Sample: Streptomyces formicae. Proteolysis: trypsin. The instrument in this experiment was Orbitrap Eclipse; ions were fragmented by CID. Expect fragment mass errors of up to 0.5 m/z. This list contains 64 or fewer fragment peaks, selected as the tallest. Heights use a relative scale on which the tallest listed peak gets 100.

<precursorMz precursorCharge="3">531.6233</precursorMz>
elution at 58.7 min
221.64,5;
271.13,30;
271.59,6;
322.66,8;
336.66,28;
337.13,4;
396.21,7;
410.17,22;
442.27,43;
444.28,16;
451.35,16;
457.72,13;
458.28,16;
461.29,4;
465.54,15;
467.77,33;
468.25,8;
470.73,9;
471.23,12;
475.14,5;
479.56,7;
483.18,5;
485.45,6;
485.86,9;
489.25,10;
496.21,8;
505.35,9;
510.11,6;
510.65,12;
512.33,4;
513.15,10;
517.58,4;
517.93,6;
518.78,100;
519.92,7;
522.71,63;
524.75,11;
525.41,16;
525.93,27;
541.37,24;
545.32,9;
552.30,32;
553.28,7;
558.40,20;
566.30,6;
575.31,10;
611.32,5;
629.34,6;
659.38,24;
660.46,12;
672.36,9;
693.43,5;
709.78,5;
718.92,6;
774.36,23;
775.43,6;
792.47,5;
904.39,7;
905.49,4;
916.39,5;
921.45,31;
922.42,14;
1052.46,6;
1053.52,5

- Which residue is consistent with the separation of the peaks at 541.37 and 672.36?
  A difference of 130.99 is observed; it matches methionine (M), residue mass 131.04.

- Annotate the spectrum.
  y4 at 444.28; y5 +T at 545.32; y6 +N at 659.38; y7 +D at 774.36; y8 +F at 921.45; y8++ at 461.29; y9 +M at 1052.46; b1 +[TMTpro]-H at 442.27; b1++ at 221.64; b2 +V at 541.37; b2++ at 271.13; b3 +M at 672.36; b3++ at 336.66; b4++ +F at 410.17; b5++ +D at 467.77; b6++ +N at 524.75; b7++ +T at 575.31; b10++ +AVV at 709.78; b7-H2O++ at 566.30; prec-H2O+++ at 525.93; y7 iso1 at 775.43; y8 iso1 at 922.42

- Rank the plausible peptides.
  [TMTpro]-HVMFDNTAVVR
Estimated confidence: 0.99
Other candidates: none in contention

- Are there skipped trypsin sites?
  None were missed.

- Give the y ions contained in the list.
  y4, y5, y6, y7, y8 and y9.

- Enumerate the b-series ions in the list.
  b1, b2, b3, b4, b5, b6, b7 and b10.